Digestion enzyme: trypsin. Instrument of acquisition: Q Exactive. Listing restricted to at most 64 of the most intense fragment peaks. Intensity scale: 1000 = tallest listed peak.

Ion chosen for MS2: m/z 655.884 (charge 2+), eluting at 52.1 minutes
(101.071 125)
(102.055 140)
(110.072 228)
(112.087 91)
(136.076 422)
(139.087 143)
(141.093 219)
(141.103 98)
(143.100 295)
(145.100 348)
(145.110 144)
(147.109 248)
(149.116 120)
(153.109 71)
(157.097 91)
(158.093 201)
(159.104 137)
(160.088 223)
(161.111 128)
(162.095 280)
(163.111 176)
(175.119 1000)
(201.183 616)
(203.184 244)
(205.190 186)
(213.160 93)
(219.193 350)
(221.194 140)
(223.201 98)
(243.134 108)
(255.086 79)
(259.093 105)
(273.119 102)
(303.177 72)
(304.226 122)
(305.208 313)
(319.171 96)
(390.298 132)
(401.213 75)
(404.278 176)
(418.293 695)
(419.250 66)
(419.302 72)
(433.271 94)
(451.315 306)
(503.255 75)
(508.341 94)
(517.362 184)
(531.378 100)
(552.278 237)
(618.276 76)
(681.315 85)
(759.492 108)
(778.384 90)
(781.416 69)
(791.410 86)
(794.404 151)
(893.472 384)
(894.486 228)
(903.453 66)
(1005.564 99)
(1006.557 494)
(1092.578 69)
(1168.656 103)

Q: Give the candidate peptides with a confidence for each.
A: [iTRAQ8plex]-IVIEYVDR (99%)

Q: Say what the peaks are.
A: 102.055 immonium E; 112.087 immonium R-NH3; 136.076 immonium Y; 158.093 y1-NH3; 175.119 y1; 273.119 y2-NH3; 390.298 a1; 418.293 b1; 517.362 b2; 552.278 y4; 681.315 y5; 759.492 b4; 794.404 y6; 893.472 y7